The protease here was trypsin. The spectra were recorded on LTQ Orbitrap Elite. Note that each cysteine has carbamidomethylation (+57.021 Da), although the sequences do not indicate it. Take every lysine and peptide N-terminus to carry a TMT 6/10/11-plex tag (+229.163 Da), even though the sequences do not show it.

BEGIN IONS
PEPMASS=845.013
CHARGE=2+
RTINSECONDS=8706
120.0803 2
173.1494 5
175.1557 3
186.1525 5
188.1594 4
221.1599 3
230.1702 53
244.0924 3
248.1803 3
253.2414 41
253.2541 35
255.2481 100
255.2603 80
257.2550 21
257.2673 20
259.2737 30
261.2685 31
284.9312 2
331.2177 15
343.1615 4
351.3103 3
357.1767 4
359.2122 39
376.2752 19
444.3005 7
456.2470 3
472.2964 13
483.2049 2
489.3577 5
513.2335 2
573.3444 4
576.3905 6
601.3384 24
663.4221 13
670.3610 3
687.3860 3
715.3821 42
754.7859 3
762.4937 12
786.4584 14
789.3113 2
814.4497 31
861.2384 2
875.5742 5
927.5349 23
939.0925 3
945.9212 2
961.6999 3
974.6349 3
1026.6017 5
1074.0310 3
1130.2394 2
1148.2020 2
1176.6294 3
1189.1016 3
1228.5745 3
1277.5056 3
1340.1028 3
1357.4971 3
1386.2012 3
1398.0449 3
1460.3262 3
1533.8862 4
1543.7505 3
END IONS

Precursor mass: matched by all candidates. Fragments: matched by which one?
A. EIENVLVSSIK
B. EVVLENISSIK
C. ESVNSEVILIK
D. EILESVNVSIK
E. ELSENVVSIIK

Select A (EIENVLVSSIK). Matched b and y ions per candidate: 14 for A, 6 for B, 3 for C, 5 for D and 4 for E.

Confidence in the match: 99%
Peaks accounted for:
230.1702: cleaved tag
331.2177: a1
343.1615: internal ENV
357.1767: internal IEN
359.2122: b1
376.2752: y1
444.3005: a2
456.2470: internal IENV
472.2964: b2
489.3577: y2
573.3444: a3
576.3905: y3
601.3384: b3
663.4221: y4
687.3860: a4
715.3821: b4
762.4937: y5
786.4584: a5
814.4497: b5
875.5742: y6
927.5349: b6
974.6349: y7
1026.6017: b7